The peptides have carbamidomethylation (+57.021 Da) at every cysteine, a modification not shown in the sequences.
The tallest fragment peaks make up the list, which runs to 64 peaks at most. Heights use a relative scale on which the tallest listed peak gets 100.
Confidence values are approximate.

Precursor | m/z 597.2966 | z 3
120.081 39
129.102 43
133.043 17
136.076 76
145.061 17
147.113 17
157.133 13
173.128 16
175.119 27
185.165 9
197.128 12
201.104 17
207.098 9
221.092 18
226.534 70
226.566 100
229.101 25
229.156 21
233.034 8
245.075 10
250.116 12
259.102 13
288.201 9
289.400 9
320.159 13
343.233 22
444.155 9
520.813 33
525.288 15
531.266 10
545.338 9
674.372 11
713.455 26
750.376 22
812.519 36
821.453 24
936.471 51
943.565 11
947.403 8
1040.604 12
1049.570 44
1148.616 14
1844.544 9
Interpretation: SGNYGYVLDFEEKIR [0.99]
Modifications: none
Chemical formula: C81H120N20O26
Precursor error: -0.2 ppm
Matched intensity: 37%
Bond coverage: 10 of 14
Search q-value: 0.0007
Species: Fervidobacterium changbaicum
Neutral mass: 1788.868 Da
Order not shown by the fragments: S1-G2, Y4-Y6, E12-K13
Peak identities:
* 136.076 = imm(Y)
* 936.471 = y7
* 1049.570 = y8
* 120.081 = imm(F)
* 175.119 = y1
* 821.453 = y6
* 145.061 = b2
* 525.288 = y8²⁺
* 1148.616 = y9
* 320.159 = int(GYV)
* 259.102 = b3
* 674.372 = y5
* 545.338 = y4
* 288.201 = y2

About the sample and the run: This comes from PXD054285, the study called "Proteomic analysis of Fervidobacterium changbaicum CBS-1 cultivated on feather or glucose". Sample source (organism): Fervidobacterium changbaicum. The sample: strain: CBS-1; genome: CP026721. Digestion: trypsin. Instrument of acquisition: Orbitrap Exploris 480.